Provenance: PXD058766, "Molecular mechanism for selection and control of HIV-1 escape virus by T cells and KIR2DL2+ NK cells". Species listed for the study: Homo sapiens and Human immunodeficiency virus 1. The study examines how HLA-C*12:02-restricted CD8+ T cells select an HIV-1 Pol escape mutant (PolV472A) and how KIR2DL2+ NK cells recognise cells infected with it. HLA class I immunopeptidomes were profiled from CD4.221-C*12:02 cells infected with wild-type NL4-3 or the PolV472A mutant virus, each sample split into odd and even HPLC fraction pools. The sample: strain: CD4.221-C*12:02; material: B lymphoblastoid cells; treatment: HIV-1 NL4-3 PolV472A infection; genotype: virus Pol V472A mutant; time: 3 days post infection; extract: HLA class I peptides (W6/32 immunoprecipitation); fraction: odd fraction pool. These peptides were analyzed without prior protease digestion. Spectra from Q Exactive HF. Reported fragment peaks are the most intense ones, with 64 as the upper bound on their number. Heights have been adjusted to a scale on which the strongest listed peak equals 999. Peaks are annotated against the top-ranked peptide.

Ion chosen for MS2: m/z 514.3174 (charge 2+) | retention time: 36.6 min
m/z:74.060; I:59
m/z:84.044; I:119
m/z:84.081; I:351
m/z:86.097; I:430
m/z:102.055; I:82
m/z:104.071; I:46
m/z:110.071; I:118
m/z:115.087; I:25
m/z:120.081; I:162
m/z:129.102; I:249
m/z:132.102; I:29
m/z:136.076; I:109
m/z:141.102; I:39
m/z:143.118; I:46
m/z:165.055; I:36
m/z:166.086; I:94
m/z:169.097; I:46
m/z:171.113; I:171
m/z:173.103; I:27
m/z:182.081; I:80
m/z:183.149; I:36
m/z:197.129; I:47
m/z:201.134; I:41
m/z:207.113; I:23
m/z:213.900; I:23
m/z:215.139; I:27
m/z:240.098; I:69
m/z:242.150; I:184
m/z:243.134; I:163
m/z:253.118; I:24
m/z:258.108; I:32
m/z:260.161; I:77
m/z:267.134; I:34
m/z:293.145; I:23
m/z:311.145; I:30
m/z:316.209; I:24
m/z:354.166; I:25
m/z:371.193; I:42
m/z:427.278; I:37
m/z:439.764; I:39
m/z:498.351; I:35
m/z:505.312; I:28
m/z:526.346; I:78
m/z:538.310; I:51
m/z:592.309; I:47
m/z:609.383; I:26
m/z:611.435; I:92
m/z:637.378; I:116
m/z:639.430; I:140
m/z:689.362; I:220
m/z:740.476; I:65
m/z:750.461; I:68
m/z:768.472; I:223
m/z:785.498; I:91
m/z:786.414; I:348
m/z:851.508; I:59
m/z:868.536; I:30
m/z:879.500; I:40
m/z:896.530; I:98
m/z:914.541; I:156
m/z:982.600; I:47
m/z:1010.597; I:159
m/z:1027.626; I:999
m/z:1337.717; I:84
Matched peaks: 84.044 [imm(E-H2O)], 84.081 [imm(K-NH3)], 86.097 [imm(L/I)], 102.055 [imm(E)], 132.102 [y1], 242.150 [y2-H2O], 243.134 [y2-NH3], 260.161 [y2], 371.193 [y3-H2O], 427.278 [b4], 439.764 [b8-H2O++], 498.351 [a5], 505.312 [p-H2O++], 526.346 [b5], 611.435 [a6], 639.430 [b6], 740.476 [a7], 750.461 [b7-H2O], 768.472 [b7], 868.536 [a8], 879.500 [b8-NH3], 896.530 [b8], 1027.626 [p]
Ranked matches:
#1 RAAKVLEQL - 0.90
#2 LRKQLEQL - 0.10
The evidence is split between these peptides.
Theoretical neutral mass: 1026.6186 Da
Bonds covered: 5 of 8
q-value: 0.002
Protein's organism: Homo sapiens